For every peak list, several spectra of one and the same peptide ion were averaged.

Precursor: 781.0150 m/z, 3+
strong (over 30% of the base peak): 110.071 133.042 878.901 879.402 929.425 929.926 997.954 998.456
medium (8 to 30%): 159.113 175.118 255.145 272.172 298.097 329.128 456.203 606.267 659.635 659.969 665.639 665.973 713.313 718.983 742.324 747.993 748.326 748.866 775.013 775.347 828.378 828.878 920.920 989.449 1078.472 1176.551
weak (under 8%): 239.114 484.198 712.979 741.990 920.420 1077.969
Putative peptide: VSC[Carbamidomethyl]HTTC[Carbamidomethyl]YRPTC[Carbamidomethyl]VISSC[Carbamidomethyl]PR
Confidence: near certain
Modified residues: carbamidomethylation on C3, carbamidomethylation on C7, carbamidomethylation on C12 and carbamidomethylation on C17; Chemical formula: C94H153N31O31S4; Theoretical neutral mass: 2340.0232 Da; Intensity explained: 90%; Order taken from the database: C7-R9, P10-I14, S15-C17
Assigned peaks:
y15^2+ isotope	929.926
y15^2+	929.425
y14^2+ isotope	879.402
y16^2+ isotope	998.456
y14^2+	878.901
imm(H)	110.071
imm(C(cam))	133.042
y16^2+	997.954
parent-NH3^3+	775.347
y18^3+ isotope	748.326
y16^3+ isotope	665.973
internal C[Carbamidomethyl]H	298.097
y13^2+ isotope	828.878
y2-NH3	255.145
parent-H2O^3+	775.013
y10	1176.551
b3-H2O	329.128
y16^3+	665.639
y18^3+	747.993
y13^2+	828.378
a4	456.203
y5	606.267
y17^2+ isotope	1078.472
y2	272.172
y17^3+	718.983
y15-NH3^2+	920.920
y16-NH3^2+	989.449
y1	175.118
a2	159.113
b4	484.198
y17^2+	1077.969
internal HT	239.114
y15-H2O^2+	920.420

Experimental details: Sample source (organism): Homo sapiens. The data were collected using HCD fragmentation.